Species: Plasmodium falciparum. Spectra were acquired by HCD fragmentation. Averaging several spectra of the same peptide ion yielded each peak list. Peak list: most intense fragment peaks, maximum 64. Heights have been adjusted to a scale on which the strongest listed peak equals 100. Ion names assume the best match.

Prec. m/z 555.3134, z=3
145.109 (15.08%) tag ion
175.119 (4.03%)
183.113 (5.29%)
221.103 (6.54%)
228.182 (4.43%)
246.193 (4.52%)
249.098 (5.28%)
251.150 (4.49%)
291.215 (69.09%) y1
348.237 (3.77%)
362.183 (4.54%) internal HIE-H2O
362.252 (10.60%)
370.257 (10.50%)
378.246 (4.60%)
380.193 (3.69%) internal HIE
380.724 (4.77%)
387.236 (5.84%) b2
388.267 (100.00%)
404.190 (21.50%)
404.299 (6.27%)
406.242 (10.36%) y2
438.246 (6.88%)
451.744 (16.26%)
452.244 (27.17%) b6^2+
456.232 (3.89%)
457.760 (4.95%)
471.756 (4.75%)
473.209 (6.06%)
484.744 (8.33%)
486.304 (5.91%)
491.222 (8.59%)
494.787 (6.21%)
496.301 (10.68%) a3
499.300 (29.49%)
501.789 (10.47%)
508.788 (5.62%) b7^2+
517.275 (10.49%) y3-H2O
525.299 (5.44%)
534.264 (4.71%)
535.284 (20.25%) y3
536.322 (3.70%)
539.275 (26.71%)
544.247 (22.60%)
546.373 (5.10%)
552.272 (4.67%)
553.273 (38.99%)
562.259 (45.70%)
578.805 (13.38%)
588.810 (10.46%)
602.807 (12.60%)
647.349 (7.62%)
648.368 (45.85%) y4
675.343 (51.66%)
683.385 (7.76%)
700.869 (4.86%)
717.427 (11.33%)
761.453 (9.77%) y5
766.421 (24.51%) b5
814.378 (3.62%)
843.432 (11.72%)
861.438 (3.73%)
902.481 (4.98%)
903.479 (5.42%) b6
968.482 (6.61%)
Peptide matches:
  [+144.1021]-ELHIEHIIEDK[+144.1021] (near certain)
Mods: an iTRAQ 4-plex tag on the N-terminus and an iTRAQ 4-plex tag on K11; Formula: C69[13C]6H122N18[15N]2O22; Calculated mass: 1662.9185 Da; Explained intensity: 30%; Bonds covered: 7 of 10